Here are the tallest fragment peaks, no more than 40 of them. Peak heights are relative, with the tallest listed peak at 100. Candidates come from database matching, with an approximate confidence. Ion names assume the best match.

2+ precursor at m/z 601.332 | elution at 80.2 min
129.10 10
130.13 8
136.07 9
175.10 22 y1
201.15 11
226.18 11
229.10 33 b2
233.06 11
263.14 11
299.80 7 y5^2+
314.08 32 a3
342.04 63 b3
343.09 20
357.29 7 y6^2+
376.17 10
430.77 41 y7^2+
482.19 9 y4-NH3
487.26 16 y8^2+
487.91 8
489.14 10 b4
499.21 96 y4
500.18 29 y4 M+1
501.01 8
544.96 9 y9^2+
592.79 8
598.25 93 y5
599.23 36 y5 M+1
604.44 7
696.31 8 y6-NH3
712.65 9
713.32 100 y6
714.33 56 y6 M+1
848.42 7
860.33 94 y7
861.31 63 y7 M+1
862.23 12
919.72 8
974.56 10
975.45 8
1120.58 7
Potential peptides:
#1 (+42.01)-ADLFDVPKVR | 99%
Bond coverage: 7 of 9; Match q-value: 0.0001; Organism: Xenopus laevis

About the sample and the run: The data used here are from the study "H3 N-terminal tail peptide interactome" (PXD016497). Taxon: Xenopus laevis. The enzyme used for digestion was trypsin. Instrument: Orbitrap Fusion (fragmentation by HCD). Fragment masses are of low resolution, good to about 0.5 m/z.